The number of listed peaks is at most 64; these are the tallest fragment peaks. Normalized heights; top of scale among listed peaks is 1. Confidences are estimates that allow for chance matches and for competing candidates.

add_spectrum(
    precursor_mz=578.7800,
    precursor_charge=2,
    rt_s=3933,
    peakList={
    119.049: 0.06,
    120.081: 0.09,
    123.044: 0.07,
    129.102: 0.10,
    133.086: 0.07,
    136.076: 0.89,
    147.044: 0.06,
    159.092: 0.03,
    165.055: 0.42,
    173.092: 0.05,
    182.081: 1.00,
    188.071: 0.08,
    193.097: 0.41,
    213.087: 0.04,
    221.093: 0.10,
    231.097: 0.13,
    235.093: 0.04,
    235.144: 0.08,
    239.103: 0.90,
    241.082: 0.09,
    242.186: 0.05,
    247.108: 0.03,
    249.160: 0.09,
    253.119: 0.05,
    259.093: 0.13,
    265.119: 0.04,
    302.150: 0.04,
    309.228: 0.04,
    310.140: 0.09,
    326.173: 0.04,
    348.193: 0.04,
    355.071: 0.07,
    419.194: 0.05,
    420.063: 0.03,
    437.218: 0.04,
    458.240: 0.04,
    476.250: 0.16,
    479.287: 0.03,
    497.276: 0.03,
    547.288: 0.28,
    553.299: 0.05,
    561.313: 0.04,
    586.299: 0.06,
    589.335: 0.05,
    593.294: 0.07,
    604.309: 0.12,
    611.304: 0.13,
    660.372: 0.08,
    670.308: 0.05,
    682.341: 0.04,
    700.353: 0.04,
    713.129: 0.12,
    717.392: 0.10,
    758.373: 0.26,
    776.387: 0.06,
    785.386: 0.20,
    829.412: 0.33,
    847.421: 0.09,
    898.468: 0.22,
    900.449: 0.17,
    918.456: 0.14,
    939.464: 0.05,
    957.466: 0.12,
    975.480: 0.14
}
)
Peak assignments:
- 182.081: y1
- 239.103: y2
- 310.140: y3
- 785.386: y7
- 898.468: y8
- 259.093: b2
- 776.387: b6
- 847.421: b7
- 918.456: b8
- 975.480: b9
- 221.093: y2-H2O
- 241.082: b2-H2O
- 611.304: b5-H2O
- 758.373: b6-H2O
- 829.412: b7-H2O
- 900.449: b8-H2O
- 957.466: b9-H2O
- 231.097: a2
- 242.186: internal IK
- 419.194: internal EFAA
- 476.250: internal KEFA
- 120.081: F immonium
- 136.076: Y immonium
Best match: EEIKEFAAGY - very strong, 99%
Mods: none
Formula: C53H77N11O18
Precursor error: +0.6 ppm
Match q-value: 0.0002
Source protein: Phospholipid hydroperoxide glutathione peroxidase GPX4 (GPX4, P36969)
Position in protein: 114-123
Species: Homo sapiens
Order not fixed by the main ion series: K4-F6

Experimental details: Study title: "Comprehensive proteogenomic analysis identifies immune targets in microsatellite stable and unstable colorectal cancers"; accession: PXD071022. The sample originates from Homo sapiens. Protease digestion: not performed. Instrument = Orbitrap Ascend.